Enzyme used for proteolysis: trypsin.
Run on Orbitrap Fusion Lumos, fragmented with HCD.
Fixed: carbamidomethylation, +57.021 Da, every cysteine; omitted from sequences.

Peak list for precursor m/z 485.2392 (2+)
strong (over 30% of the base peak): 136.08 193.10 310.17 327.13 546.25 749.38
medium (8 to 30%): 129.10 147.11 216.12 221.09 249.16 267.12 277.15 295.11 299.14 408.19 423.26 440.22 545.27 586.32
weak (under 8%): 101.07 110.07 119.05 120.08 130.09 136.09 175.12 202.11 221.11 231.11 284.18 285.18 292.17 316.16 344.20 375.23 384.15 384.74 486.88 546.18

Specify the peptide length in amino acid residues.
7 residues in total.

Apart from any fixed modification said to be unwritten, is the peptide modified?
None.

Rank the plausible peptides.
GYYYIYK
Est. probability: 99%
Lower-ranked matches: none in contention

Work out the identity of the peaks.
y1-H2O at 129.10; y1-NH3 at 130.09; immonium Y at 136.08; y1 at 147.11; a2 at 193.10; b2 at 221.09; internal-YI-CO at 249.16; internal-YI at 277.15; y2-H2O at 292.17; internal-YY-CO at 299.14; y2 at 310.17; internal-YY at 327.13; b3 at 384.15; y3 at 423.26; internal-YYI at 440.22; y4 at 586.32; y5 at 749.38

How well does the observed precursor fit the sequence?
The deviation from the calculated m/z of 485.2395 is -0.5 ppm.

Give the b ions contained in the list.
b2 and b3.

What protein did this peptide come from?
Voltage-dependent L-type calcium channel subunit alpha-1S (Cacna1s, Q02789), residues 970 to 976.